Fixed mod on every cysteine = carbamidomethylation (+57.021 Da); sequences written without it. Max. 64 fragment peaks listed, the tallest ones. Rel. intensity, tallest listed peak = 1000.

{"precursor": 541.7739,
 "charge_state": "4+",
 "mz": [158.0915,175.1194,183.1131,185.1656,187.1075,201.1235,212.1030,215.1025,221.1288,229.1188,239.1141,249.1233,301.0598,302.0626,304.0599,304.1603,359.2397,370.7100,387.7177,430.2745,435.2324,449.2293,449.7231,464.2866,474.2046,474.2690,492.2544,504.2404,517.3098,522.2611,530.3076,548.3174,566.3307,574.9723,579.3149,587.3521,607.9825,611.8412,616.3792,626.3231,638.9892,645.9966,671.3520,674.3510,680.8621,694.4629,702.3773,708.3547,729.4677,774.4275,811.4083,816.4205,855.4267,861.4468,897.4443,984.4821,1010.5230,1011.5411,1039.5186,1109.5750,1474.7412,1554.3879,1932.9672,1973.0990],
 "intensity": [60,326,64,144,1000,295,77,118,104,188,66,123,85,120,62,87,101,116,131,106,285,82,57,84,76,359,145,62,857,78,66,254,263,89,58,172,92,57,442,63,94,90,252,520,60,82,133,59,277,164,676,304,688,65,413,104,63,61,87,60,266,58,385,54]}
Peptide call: DVQTFVDHIQAVHGIAEER
Reliability: almost certain
Lower-ranked matches: nothing close
Mods: none
Formula: C94H146N28O31
Calculated monoisotopic mass: 2163.0709 Da
Precursor mass error: -2.0 ppm
Intensity explained: 34%
Bond coverage: 10 of 18
Order not shown by the fragments: D1-V2, T4-V6, D7-H8, Q10-V12, G14-I15, A16-E17
Identified fragments:
158.0915: y1-NH3
175.1194: y1
187.1075: a2
215.1025: b2
304.1603: y2
492.2544: y13+++
504.2404: y4
607.9825: y16+++
611.8412: y11++
671.3520: y12-H2O++
674.3510: y6
811.4083: y7
1109.5750: y10
1474.7412: y13
1932.9672: y17-NH3

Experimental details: Sample: Pseudomonas aeruginosa BWHPSA046. Experimental condition: strain: PAO1; material: total cell lysate; extract: streptavidin enrichment of desthiobiotin-clicked proteins. Peptides were generated by digestion with trypsin. MS used: Q Exactive Plus. Processing: isotope clusters collapsed and converted to charge 1; other peaks left as measured.